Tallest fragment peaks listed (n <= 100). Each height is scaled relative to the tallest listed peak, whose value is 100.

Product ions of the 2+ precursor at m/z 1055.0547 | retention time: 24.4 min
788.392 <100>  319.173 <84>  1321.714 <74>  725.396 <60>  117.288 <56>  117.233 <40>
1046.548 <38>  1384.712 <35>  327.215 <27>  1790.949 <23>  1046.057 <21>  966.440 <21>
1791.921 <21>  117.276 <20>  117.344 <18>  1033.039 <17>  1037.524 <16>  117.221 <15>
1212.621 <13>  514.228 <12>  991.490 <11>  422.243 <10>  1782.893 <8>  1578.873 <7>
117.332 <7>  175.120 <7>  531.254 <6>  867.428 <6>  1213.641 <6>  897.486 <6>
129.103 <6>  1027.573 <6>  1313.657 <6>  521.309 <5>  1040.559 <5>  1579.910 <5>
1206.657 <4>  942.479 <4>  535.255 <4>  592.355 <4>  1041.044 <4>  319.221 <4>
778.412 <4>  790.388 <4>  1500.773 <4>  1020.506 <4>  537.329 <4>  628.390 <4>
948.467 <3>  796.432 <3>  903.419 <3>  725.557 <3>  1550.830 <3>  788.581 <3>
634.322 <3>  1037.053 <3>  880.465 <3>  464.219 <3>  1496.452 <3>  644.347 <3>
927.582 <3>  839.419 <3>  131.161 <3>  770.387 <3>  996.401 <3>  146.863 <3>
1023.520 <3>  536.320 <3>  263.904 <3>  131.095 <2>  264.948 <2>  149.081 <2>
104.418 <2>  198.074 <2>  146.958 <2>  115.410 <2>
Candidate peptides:
- IGRPVSDATPIVDGSLPDGSR, 0.99
Modified residues: none
Elemental formula: C89H149N27O32
Error: +4.1 ppm
Backbone bonds with an ion: 9 of 20
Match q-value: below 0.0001
Taxon: Methanococcus maripaludis
Measured neutral mass: 2108.095 Da
Residues the ladder does not order: I1-R3, P4-D7, P10-V12, G14-L16, P17-D18, G19-S20
Fragment ions: 175.120 -> y1 | 319.173 -> y3 | 327.215 -> b3 | 514.228 -> y5-NH3 | 531.254 -> y5 | 592.355 -> b6-H2O | 725.396 -> b7 | 770.387 -> y8-H2O | 788.392 -> y8 | 796.432 -> b8 | 897.486 -> b9 | 903.419 -> y9 | 1046.057 -> precursor-H2O^2+ | 1046.548 -> precursor-NH3^2+ | 1212.621 -> y12 | 1321.714 -> b13 | 1384.712 -> y14 | 1782.893 -> y18 | 1790.949 -> b18

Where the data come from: Species in the dataset: Nitratidesulfovibrio vulgaris str. Hildenborough and Methanococcus maripaludis S2. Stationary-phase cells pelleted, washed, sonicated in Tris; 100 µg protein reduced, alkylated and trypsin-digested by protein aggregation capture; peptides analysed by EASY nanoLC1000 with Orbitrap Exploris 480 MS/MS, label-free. For digestion, trypsin was used. For these measurements the instrument was Orbitrap Exploris 480 and fragmentation was done by HCD.